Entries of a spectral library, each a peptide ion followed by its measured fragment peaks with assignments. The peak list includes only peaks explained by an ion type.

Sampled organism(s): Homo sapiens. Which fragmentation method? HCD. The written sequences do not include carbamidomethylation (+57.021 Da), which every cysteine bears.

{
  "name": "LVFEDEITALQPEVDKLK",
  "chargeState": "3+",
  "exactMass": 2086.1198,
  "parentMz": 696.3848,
  "msms": [[101.072,7,"imm(Q)"],[102.056,4,"imm(E)"],[120.081,30,"imm(F)"],[129.103,17,"y_1-H2O"],[147.113,6,"y_1"],[185.165,100,"a_2"],[213.160,43,"b_2"],[215.139,3,"internal IT"],[227.101,4,"internal PE"],[242.150,5,"internal LQ"],[244.130,3,"internal DK"],[245.077,8,"internal ED"],[249.124,8,"internal FE-CO"],[260.197,3,"y_2"],[277.119,10,"internal FE"],[326.172,3,"internal PEV"],[358.162,5,"internal DEI"],[374.119,5,"internal EDE"],[388.292,6,"y_3"],[392.146,9,"internal FED"],[414.746,12,"y_7++"],[441.199,7,"internal PEVD"],[470.264,4,"y_8-NH3++"],[503.320,5,"y_4"],[521.189,14,"internal FEDE"],[569.295,7,"internal PEVDK"],[602.391,5,"y_5"],[621.359,3,"y_11++"],[621.857,3,"y_11++ isotope"],[682.377,6,"internal PEVDKL"],[731.428,3,"y_6"],[799.936,10,"y_14++"],[828.484,62,"y_7"],[864.459,8,"y_15++"],[929.471,4,"b_8-H2O"],[937.992,32,"y_16++"],[956.548,10,"y_8"],[987.522,4,"y_17++"],[1000.491,4,"b_9-H2O"],[1069.625,15,"y_9"],[1140.673,10,"y_10"],[1241.713,20,"y_11"]]
}
Assignment confidence: secure

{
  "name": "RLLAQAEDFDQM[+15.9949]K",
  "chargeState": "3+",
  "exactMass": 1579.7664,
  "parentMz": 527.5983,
  "msms": [[120.081,24,"imm(F)"],[129.102,15,"y_1-H2O"],[147.113,4,"y_1"],[173.093,11,"internal AE-CO"],[183.076,4,"internal AE-H2O"],[200.103,4,"internal AQ"],[201.087,6,"internal AE"],[227.661,3,"b_4++"],[235.108,10,"internal DF-CO"],[263.103,5,"internal DF"],[270.190,3,"b_2"],[291.689,6,"b_5++"],[294.148,13,"y_2"],[316.113,4,"internal AED"],[342.654,3,"y_5++"],[355.283,10,"a_3"],[358.209,5,"y_3-CH4SO"],[383.278,34,"b_3"],[404.199,9,"y_3-H2O"],[405.181,11,"y_3-NH3"],[422.204,5,"y_3"],[426.319,15,"a_4"],[454.314,81,"b_4"],[473.236,15,"y_4-CH4SO"],[537.236,24,"y_4"],[554.379,21,"a_5"],[582.373,100,"b_5"],[620.305,17,"y_5-CH4SO"],[625.416,26,"a_6"],[636.382,6,"b_6-NH3"],[653.411,41,"b_6"],[684.302,21,"y_5"],[735.331,28,"y_6-CH4SO"],[782.454,4,"b_7"],[799.334,36,"y_6"],[864.371,15,"y_7-CH4SO"],[880.452,4,"b_8-NH3"],[897.473,21,"b_8"],[910.362,5,"y_7-H2O"],[928.370,14,"y_7"],[935.415,11,"y_8-CH4SO"],[999.414,6,"y_8"]]
}
Assignment confidence: secure